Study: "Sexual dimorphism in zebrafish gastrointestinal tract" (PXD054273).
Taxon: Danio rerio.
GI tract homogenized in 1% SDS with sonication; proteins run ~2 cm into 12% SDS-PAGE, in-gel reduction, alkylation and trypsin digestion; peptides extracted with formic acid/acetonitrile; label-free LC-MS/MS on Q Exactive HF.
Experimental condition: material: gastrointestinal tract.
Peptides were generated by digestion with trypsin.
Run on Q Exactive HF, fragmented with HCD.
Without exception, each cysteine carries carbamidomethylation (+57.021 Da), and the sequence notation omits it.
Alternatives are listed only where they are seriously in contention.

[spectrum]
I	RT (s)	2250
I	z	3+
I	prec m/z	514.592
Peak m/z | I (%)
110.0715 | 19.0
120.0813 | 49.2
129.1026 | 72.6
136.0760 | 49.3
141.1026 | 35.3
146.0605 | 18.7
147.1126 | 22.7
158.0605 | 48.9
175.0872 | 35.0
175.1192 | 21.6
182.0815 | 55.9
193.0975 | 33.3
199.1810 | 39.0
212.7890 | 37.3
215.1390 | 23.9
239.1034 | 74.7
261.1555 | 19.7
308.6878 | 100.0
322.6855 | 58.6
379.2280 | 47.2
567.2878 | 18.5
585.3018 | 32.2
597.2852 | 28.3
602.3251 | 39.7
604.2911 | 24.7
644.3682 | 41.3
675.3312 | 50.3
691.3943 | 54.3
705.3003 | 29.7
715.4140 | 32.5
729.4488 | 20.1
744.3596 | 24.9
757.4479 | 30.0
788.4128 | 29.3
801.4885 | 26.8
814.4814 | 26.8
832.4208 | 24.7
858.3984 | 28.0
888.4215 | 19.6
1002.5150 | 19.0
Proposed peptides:
1) KNPGTSVNFSEFSK | 0.90
Modified residues: none
Molecular formula: C68H104N18O23
Calculated mass: 1540.7522 Da
Cleavages seen: 5 of 13
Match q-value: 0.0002
Species: Danio rerio
Neutral mass: 1540.754 Da
Explained peaks:
120.0813	imm. F
129.1026	y1-H2O
147.1126	y1
567.2878	b6-H2O
585.3018	b6
597.2852	y5
744.3596	y6
858.3984	y7